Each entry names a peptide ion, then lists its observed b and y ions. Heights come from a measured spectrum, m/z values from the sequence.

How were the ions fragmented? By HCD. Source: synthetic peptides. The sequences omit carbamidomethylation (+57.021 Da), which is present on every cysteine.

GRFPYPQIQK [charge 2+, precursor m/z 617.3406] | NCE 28
147.113 2900 (y(1)+) / 214.130 1200 (b(2)+) / 275.171 3501 (y(2)+) /
359.687 1300 (b(6)++) / 361.198 1000 (b(3)+) / 388.255 2199 (y(3)+) /
423.716 4499 (b(7)++) / 437.245 200 (y(7)++) / 458.251 800 (b(4)+) /
480.259 2700 (b(8)++) / 510.779 300 (y(8)++) / 516.314 300 (y(4)+) /
544.288 1200 (b(9)++) / 613.367 4599 (y(5)+) / 621.314 9901 (b(5)+) /
718.367 600 (b(6)+) / 776.430 300 (y(6)+) / 846.426 9999 (b(7)+) /
873.483 1500 (y(7)+) / 959.510 8700 (b(8)+) / 1020.551 1200 (y(8)+) /
1087.568 5000 (b(9)+)

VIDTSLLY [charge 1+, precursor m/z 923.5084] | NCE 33
182.081 678 (y(1)+) / 213.160 7455 (b(2)+) / 295.165 2712 (y(2)+) /
328.187 6611 (b(3)+) / 429.234 3899 (b(4)+) / 516.266 9999 (b(5)+) /
629.350 6103 (b(6)+) / 742.435 847 (b(7)+)

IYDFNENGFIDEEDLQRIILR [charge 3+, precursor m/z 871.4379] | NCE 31
175.119 3171 (y(1)+) / 277.155 2439 (b(2)+) / 288.203 975 (y(2)+) /
392.182 4145 (b(3)+) / 401.287 488 (y(3)+) / 456.311 1950 (y(7)++) /
513.825 732 (y(8)++) / 514.371 488 (y(4)+) / 578.346 975 (y(9)++) /
642.867 6342 (y(10)++) / 700.381 2439 (y(11)++) / 756.923 2439 (y(12)++) /
830.457 1950 (y(13)++) / 858.968 6830 (y(14)++) / 911.615 1950 (y(7)+) /
915.989 7558 (y(15)++) / 980.510 4389 (y(16)++) / 1026.642 244 (y(8)+) /
1037.532 6342 (y(17)++) / 1111.066 5854 (y(18)++) / 1168.579 9999 (y(19)++) /
1250.111 2195 (y(20)++) / 1284.727 488 (y(10)+)

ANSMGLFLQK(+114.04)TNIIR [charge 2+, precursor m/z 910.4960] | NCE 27
175.119 3300 (y(1)+) / 186.087 1100 (b(2)+) / 273.119 3601 (b(3)+) /
288.203 1899 (y(2)+) / 404.160 1000 (b(4)+) / 461.181 900 (b(5)+) /
515.330 1700 (y(4)+) / 574.265 1500 (b(6)+) / 616.378 4399 (y(5)+) /
708.920 1000 (y(11)++) / 774.440 1400 (y(12)++) / 817.956 1600 (y(13)++) /
834.418 1200 (b(8)+) / 858.516 5200 (y(6)+) / 986.574 8598 (y(7)+) /
1099.658 7499 (y(8)+) / 1246.727 9999 (y(9)+) / 1359.811 1899 (y(10)+) /
1416.832 3999 (y(11)+) / 1547.873 1100 (y(12)+)

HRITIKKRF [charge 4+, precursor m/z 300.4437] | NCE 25
147.587 1400 (b(2)++) / 166.086 1200 (y(1)+) / 254.653 3899 (b(4)++) /
289.692 1800 (y(4)++) / 293.196 1400 (b(7)+++) / 294.167 1100 (b(2)+) /
311.195 1899 (b(5)++) / 322.187 5698 (y(2)+) / 345.230 1999 (b(8)+++) /
354.570 1600 (y(8)+++) / 375.243 700 (b(6)++) / 396.758 1000 (y(6)++) /
450.282 9999 (y(3)+) / 453.300 900 (y(7)++) / 508.299 4699 (b(4)+) /
578.377 2600 (y(4)+) / 621.383 1700 (b(5)+)

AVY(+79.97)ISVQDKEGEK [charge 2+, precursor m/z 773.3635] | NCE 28
147.113 900 (y(1)+) / 171.113 1500 (b(2)+) / 276.155 100 (y(2)+) /
333.177 1500 (y(3)+) / 414.142 9999 (b(3)+) / 462.219 800 (y(4)+) /
510.254 600 (y(9)++) / 527.227 2700 (b(4)+) / 566.796 400 (y(10)++) /
590.314 1800 (y(5)+) / 614.259 1100 (b(5)+) / 688.311 6401 (y(11)++) /
705.341 1800 (y(6)+) / 713.327 400 (b(6)+) / 737.845 1800 (y(12)++) /
833.400 3200 (y(7)+) / 841.386 300 (b(7)+) / 932.468 2400 (y(8)+) /
956.412 300 (b(8)+) / 1019.500 8598 (y(9)+) / 1132.584 4099 (y(10)+) /
1213.550 400 (b(10)+) / 1270.572 300 (b(11)+) / 1375.614 2400 (y(11)+) /
1399.614 900 (b(12)+)

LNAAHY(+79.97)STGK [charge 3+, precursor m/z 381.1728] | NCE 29
147.113 2600 (y(1)+) / 204.134 2700 (y(2)+) / 228.134 1600 (b(2)+) /
305.182 1100 (y(3)+) / 386.655 9999 (y(6)++) / 392.214 1600 (y(4)+) /
422.173 5297 (y(7)++) / 457.692 4399 (y(8)++) / 514.714 2600 (y(9)++) /
635.244 5200 (y(5)+) / 772.303 4899 (y(6)+) / 843.340 2500 (y(7)+)

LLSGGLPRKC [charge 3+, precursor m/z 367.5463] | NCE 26
179.048 900 (y(1)+) / 227.175 800 (b(2)+) / 280.652 700 (y(4)++) /
337.194 300 (y(5)++) / 365.705 900 (y(6)++) / 394.216 2600 (y(7)++) /
437.732 9999 (y(8)++) / 463.245 200 (y(3)+) / 494.274 1899 (y(9)++) /
560.297 7597 (y(4)+) / 673.381 500 (y(5)+) / 730.403 1200 (y(6)+) /
787.424 1899 (y(7)+) / 874.456 1100 (y(8)+)

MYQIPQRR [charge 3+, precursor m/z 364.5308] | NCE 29
175.119 2099 (y(1)+) / 278.669 2500 (y(4)++) / 295.111 100 (b(2)+) /
335.211 1300 (y(5)++) / 399.241 4099 (y(6)++) / 480.772 9999 (y(7)++) /
556.331 2500 (y(4)+) / 669.415 300 (y(5)+)

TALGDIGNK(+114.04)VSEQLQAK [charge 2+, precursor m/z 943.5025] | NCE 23
147.113 500 (y(1)+) / 173.092 1100 (b(2)+) / 218.150 1899 (y(2)+) /
286.176 700 (b(3)+) / 346.208 1999 (y(3)+) / 458.225 3401 (b(5)+) /
459.293 1500 (y(4)+) / 571.309 3701 (b(6)+) / 587.351 1899 (y(5)+) /
628.330 800 (b(7)+) / 658.352 1100 (y(11)++) / 714.894 3000 (y(12)++) /
716.394 1300 (y(6)+) / 742.373 1400 (b(8)+) / 772.407 1100 (y(13)++) /
800.918 6098 (y(14)++) / 803.426 6601 (y(7)+) / 834.931 1200 (b(15)++) /
857.460 9101 (y(15)++) / 870.450 2199 (b(16)++) / 902.494 4499 (y(8)+) /
984.511 2500 (b(9)+) / 1083.579 4299 (b(10)+) / 1144.632 1800 (y(9)+) /
1170.611 700 (b(11)+) / 1258.675 1000 (y(10)+) / 1315.696 9999 (y(11)+) /
1427.713 1500 (b(13)+) / 1428.781 2099 (y(12)+) / 1540.797 1500 (b(14)+) /
1668.855 800 (b(15)+)

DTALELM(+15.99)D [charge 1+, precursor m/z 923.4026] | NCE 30
217.082 2199 (b(2)+) / 281.080 9999 (y(2)+) / 288.119 7597 (b(3)+) /
394.164 8700 (y(3)+) / 401.203 5297 (b(4)+) / 530.246 8300 (b(5)+) /
636.291 700 (y(5)+) / 643.330 3401 (b(6)+)

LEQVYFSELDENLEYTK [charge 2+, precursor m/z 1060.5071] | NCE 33
147.113 700 (y(1)+) / 243.134 4199 (b(2)+) / 248.160 1400 (y(2)+) /
371.193 9999 (b(3)+) / 411.224 2300 (y(3)+) / 470.261 2400 (b(4)+) /
540.266 1800 (y(4)+) / 633.324 800 (b(5)+) / 653.350 1300 (y(5)+) /
767.393 1700 (y(6)+) / 780.393 200 (b(6)+) / 896.436 1999 (y(7)+) /
1011.463 2400 (y(8)+) / 1124.547 1899 (y(9)+) / 1253.590 1300 (y(10)+) /
1340.622 3300 (y(11)+) / 1487.690 2199 (y(12)+) / 1650.753 1500 (y(13)+)

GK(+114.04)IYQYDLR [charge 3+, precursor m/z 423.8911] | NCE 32
175.119 2300 (y(1)+) / 288.203 9999 (y(2)+) / 300.167 2300 (b(2)+) /
403.230 2700 (y(3)+) / 413.251 3200 (b(3)+) / 566.293 4699 (y(4)+) /
576.314 800 (b(4)+) / 694.352 2800 (y(5)+) / 857.415 1100 (y(6)+) /
970.499 400 (y(7)+)